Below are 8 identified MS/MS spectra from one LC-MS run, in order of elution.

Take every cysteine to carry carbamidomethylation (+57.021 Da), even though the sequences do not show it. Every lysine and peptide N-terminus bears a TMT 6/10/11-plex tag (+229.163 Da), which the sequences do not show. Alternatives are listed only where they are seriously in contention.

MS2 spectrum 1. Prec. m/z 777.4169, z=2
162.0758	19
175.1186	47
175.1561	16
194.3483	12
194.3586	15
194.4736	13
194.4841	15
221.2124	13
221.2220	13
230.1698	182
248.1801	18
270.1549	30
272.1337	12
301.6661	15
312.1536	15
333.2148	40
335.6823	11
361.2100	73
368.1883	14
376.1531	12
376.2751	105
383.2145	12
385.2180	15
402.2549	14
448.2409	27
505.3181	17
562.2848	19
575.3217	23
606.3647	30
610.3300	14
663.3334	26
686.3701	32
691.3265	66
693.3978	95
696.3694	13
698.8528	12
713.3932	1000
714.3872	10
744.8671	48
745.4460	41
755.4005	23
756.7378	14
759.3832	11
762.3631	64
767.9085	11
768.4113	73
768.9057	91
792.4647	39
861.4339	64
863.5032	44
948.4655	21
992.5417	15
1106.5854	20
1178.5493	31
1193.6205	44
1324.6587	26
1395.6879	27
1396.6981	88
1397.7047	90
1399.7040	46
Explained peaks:
376.2751,y(1) +K
505.3181,y(2) +E
606.3647,y(3) +T
693.3978,y(4) +S
792.4647,y(5) +V
863.5032,y(6) +A
992.5417,y(7) +E
1106.5854,y(8) +N
1193.6205,y(9) +S
361.2100,b(1) +M
448.2409,b(2) +S
562.2848,b(3) +N
691.3265,b(4) +E
762.3631,b(5) +A
861.4339,b(6) +V
948.4655,b(7) +S
1178.5493,b(9) +TE
333.2148,a(1)
663.3334,a(4)
768.4113,prec-18^2
768.9057,prec-17^2
230.1698,tag ion
Peptide matches:
- MSNEAVSTEK (high, 99%)
Theoretical neutral mass: 1552.8173 Da | Error: +1.3 ppm | Protein's organism: Oceanidesulfovibrio marinus

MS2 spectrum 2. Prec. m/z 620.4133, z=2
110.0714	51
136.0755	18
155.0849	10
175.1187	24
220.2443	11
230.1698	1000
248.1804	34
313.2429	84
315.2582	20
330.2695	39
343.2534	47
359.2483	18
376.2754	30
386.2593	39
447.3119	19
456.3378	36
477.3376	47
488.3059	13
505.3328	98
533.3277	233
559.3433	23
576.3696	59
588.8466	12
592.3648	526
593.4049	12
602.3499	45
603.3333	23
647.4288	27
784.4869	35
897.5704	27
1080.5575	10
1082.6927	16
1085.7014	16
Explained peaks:
376.2754,y(1) +K
447.3119,y(2) +A
647.4288,y(4) +SL
784.4869,y(5) +H
897.5704,y(6) +I
343.2534,b(1) +I
456.3378,b(2) +I
359.2483,y(1)-17
315.2582,a(1)
110.0714,H immonium
230.1698,tag ion
Peptide matches:
- IIHSLAK (fairly high, 90%)
Theoretical neutral mass: 1238.8116 Da | Error: +0.3 ppm | Protein's organism: Oceanidesulfovibrio marinus

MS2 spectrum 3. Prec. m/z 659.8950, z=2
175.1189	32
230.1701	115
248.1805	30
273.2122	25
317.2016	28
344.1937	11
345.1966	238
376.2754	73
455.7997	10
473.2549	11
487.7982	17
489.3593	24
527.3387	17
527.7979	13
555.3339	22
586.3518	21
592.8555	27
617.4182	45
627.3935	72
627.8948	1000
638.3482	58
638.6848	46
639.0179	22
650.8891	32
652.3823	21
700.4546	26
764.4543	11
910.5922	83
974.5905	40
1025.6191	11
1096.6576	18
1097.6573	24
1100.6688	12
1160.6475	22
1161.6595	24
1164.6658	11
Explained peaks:
376.2754,y(1) +K
489.3593,y(2) +I
617.4182,y(4) +GA
764.4543,y(5) +M(+15.99)
974.5905,y(7) +PL
487.7982,y(7)^2
345.1966,b(1) +D
555.3339,b(3) +PL
700.4546,y(5)-64
910.5922,y(7)-64
455.7997,y(7)-64^2
317.2016,a(1)
527.3387,a(3)
627.8948,prec-64^2
650.8891,prec-18^2
230.1701,tag ion
Peptide matches:
- DPLM(+15.99)GAIK (high, 99%)
Theoretical neutral mass: 1317.7732 Da | Error: +1.7 ppm | Protein's organism: Oceanidesulfovibrio marinus

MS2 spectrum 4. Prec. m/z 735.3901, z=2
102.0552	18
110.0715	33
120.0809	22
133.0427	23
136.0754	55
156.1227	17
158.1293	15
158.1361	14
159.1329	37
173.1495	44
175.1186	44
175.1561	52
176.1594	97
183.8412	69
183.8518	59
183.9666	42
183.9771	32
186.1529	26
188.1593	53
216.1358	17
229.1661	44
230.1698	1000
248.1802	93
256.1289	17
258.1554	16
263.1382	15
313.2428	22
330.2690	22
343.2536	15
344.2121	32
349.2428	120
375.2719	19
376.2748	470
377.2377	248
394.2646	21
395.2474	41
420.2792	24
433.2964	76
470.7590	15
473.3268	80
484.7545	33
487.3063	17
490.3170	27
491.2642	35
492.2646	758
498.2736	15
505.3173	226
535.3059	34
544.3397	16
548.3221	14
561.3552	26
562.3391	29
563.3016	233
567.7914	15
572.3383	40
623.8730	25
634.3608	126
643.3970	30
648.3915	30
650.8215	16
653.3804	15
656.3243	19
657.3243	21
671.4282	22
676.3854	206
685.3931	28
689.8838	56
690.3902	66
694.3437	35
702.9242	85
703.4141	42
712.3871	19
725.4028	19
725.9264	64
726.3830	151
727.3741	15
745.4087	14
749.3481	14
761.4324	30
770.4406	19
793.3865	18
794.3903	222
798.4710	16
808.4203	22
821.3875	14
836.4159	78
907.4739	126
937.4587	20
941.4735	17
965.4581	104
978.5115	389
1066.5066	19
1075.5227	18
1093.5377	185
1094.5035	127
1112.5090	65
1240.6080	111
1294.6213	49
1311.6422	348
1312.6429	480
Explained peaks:
376.2748,y(1) +K
505.3173,y(2) +E
634.3608,y(3) +E
794.3903,y(4) +C
907.4739,y(5) +L
978.5115,y(6) +A
1093.5377,y(7) +D
377.2377,b(1) +F
492.2646,b(2) +D
563.3016,b(3) +A
676.3854,b(4) +L
836.4159,b(5) +C
965.4581,b(6) +E
1094.5035,b(7) +E
487.3063,y(2)-18
1075.5227,y(7)-18
349.2428,a(1)
535.3059,a(3)
648.3915,a(4)
808.4203,a(5)
937.4587,a(6)
1066.5066,a(7)
726.3830,prec-18^2
102.0552,E immonium
120.0809,F immonium
133.0427,C(cam) immonium
230.1698,tag ion
Peptide matches:
- FDALCEEK (high, 99%)
Theoretical neutral mass: 1468.7638 Da | Error: +1.3 ppm | Protein's organism: Oceanidesulfovibrio marinus

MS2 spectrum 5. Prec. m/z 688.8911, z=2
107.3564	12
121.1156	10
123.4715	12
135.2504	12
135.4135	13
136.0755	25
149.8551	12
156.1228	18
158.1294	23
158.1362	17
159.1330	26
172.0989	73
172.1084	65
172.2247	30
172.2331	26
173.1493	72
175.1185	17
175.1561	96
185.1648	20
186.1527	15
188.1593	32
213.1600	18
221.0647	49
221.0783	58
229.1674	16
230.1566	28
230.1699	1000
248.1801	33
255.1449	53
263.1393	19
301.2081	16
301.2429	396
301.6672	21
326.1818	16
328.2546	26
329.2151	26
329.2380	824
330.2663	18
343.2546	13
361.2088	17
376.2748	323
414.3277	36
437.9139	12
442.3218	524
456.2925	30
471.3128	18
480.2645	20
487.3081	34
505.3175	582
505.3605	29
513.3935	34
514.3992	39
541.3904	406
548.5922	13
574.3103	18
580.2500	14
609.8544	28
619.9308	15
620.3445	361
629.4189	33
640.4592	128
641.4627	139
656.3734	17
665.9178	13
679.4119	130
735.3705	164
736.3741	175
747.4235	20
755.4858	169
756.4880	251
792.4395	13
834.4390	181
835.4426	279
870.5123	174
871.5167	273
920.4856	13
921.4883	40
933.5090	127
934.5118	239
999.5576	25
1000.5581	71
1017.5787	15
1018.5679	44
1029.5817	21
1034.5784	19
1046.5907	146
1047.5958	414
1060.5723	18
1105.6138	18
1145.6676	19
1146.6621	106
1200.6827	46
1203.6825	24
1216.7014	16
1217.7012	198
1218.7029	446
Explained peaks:
175.1185,y(1) +R
456.2925,y(4) +LAP
656.3734,y(6) +AE
1060.5723,y(9) +YQL
480.2645,b(2) +SY
792.4395,b(5) +QLA
921.4883,b(6) +E
1034.5784,b(7) +L
1105.6138,b(8) +A
255.1449,y(2)-17
326.1818,y(3)-17
136.0755,Y immonium
230.1699,tag ion
Peptide matches:
- SYQLAELAPR (fairly high, 90%)
Theoretical neutral mass: 1375.7663 Da | Error: +1.0 ppm | Protein's organism: Oceanidesulfovibrio marinus
Probable second peptide in the scan: VLVVDDEK/2 at m/z 687.92, with y(1) 376.2748, b(2) 442.3218, y(2) 505.3175, b(3) 541.3904, y(3) 620.3445, b(4) 640.4592, y(4) 735.3705, b(5) 755.4858, y(5) 834.4390, b(6) 870.5123, y(6) 933.5090, b(7) 999.5576, y(7) 1046.5907

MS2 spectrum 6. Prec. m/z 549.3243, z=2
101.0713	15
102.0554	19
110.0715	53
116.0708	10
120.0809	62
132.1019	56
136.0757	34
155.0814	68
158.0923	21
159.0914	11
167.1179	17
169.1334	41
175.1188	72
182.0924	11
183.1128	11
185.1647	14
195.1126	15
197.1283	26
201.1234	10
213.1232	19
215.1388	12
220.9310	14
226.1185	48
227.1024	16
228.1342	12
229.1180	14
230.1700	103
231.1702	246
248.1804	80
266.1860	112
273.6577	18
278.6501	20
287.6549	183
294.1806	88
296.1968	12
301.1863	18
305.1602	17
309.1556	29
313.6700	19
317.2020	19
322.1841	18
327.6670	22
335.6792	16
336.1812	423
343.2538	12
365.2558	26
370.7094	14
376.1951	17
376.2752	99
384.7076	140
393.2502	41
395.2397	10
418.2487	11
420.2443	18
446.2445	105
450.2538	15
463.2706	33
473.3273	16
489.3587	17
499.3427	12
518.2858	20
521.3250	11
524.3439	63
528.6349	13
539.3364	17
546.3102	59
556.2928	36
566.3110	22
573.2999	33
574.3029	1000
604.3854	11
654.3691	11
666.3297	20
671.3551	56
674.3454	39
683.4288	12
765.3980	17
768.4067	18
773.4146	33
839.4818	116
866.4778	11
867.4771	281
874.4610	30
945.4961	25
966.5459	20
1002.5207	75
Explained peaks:
132.1019,y(1) +L
231.1702,y(2) +V
524.3439,y(5) +PPV
317.2020,b(1) +S
446.2445,b(2) +E
574.3029,b(3) +Q
671.3551,b(4) +P
768.4067,b(5) +P
867.4771,b(6) +V
966.5459,b(7) +V
556.2928,b(3)-18
418.2487,a(2)
546.3102,a(3)
839.4818,a(6)
167.1179,internal-PP-28
169.1334,internal-PV-28
195.1126,internal-PP
197.1283,internal-PV
226.1185,internal-QP
294.1806,internal-PPV
296.1968,internal-PVV
393.2502,internal-PPVV
101.0713,Q immonium
102.0554,E immonium
230.1700,tag ion
Peptide matches:
- SEQPPVVL (high, 99%)
Theoretical neutral mass: 1096.6331 Da | Error: +0.8 ppm

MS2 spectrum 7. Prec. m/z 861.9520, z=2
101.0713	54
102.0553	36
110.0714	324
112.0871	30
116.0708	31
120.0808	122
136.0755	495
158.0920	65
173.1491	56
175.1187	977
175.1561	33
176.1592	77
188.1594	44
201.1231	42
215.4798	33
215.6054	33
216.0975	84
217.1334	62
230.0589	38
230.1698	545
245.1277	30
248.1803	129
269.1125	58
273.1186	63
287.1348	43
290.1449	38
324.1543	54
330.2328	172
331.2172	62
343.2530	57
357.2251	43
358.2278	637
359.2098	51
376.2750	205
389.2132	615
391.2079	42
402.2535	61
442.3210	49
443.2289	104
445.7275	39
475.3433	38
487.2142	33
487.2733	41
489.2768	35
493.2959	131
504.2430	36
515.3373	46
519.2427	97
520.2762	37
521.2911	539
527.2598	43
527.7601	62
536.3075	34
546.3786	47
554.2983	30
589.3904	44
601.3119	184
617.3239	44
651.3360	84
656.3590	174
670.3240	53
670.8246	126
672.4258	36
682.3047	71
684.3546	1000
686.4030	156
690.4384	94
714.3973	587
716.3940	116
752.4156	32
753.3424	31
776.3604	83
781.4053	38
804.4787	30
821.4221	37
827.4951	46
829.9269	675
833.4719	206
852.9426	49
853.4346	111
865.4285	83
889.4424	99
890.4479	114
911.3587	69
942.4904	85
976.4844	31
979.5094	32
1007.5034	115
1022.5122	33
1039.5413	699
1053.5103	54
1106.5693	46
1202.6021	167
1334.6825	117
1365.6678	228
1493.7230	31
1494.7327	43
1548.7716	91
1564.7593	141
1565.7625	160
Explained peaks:
175.1187,y(1) +R
290.1449,y(2) +D
389.2132,y(3) +V
504.2430,y(4) +D
617.3239,y(5) +L
716.3940,y(6) +V
942.4904,y(8) +PE
1039.5413,y(9) +P
520.2762,y(9)^2
1202.6021,y(10) +Y
1365.6678,y(11) +Y
358.2278,b(1) +Q
521.2911,b(2) +Y
684.3546,b(3) +Y
781.4053,b(4) +P
1007.5034,b(6) +PE
1106.5693,b(7) +V
1334.6825,b(9) +LD
1548.7716,b(11) +VD
158.0920,y(1)-17
273.1186,y(2)-17
487.2142,y(4)-17
1022.5122,y(9)-17
330.2328,a(1)
493.2959,a(2)
656.3590,a(3)
979.5094,a(6)
852.9426,prec-18^2
853.4346,prec-17^2
324.1543,internal-PPE
536.3075,internal-PPEVL
651.3360,internal-PPEVLD
101.0713,Q immonium
102.0553,E immonium
112.0871,R-17 immonium
136.0755,Y immonium
230.1698,tag ion
Peptide matches:
- QYYPPEVLDVDR (high, 99%)
Theoretical neutral mass: 1721.8827 Da | Error: +3.9 ppm

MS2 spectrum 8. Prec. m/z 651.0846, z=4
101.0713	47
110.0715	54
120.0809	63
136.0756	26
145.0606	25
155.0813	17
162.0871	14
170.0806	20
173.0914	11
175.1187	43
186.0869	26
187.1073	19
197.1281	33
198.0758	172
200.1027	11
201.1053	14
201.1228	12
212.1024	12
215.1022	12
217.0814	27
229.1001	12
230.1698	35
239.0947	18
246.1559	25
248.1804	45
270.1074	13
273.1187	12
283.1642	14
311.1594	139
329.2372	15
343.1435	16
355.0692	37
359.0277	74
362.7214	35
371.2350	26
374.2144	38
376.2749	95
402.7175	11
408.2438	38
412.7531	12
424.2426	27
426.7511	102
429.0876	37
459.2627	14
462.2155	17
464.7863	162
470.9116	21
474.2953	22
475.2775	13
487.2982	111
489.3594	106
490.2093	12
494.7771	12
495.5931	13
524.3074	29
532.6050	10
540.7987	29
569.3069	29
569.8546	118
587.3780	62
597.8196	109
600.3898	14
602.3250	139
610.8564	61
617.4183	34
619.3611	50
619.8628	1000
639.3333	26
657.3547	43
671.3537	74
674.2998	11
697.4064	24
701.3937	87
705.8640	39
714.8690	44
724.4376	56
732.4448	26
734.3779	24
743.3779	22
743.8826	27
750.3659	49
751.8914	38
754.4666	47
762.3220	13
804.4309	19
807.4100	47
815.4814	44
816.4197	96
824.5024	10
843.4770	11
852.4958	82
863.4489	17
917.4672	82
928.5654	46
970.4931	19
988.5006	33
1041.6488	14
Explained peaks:
175.1187,y(1) +R
246.1559,y(2) +A
374.2144,y(3) +Q
487.2982,y(4) +I
602.3250,y(5) +D
701.3937,y(6) +V
816.4197,y(7) +D
917.4672,y(8) +T
988.5006,y(9) +A
474.2953,b(2) +IM
587.3780,b(3) +I
724.4376,b(4) +H
362.7214,b(4)^2
852.4958,b(5) +Q
426.7511,b(5)^2
475.2775,b(6)^2 +P
540.7987,b(7)^2 +M
569.3069,b(8)^2 +G
597.8196,b(9)^2 +G
671.3537,b(10)^2 +F
714.8690,b(11)^2 +S
743.3779,b(12)^2 +G
807.4100,b(13)^2 +Q
970.4931,y(9)-18
705.8640,b(11)-18^2
734.3779,b(12)-18^2
824.5024,a(5)
273.1187,internal-SGQ
343.1435,internal-PMGG
490.2093,internal-PMGGF
101.0713,Q immonium
110.0715,H immonium
120.0809,F immonium
230.1698,tag ion
743.8826,b(12)^2+i
Peptide matches:
- IMIHQPMGGFSGQATDVDIQAR (high, 99%)
Theoretical neutral mass: 2600.3042 Da | Error: +1.9 ppm | Protein's organism: Oceanidesulfovibrio marinus

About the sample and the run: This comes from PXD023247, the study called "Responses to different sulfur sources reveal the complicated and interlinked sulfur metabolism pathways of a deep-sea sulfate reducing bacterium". The biological source of the sample is Oceanidesulfovibrio marinus. A sulfate-reducing bacterium isolated from deep-sea cold seep sediment was grown in sulfate-reducing medium with different added sulfur sources (sulfate, thiosulfate, sulfite, sulfide) or incubated in situ at a cold seep versus the laboratory, and its proteome was compared by TMT-labelled quantitative proteomics. The runs are high-pH reverse-phase fractions of a pooled TMT-labelled peptide mixture. Sample conditions: run type: fraction series; strain: CS1; material: cells. Protease for the digest: trypsin. MS instrument: Q Exactive Plus | fragmentation: HCD.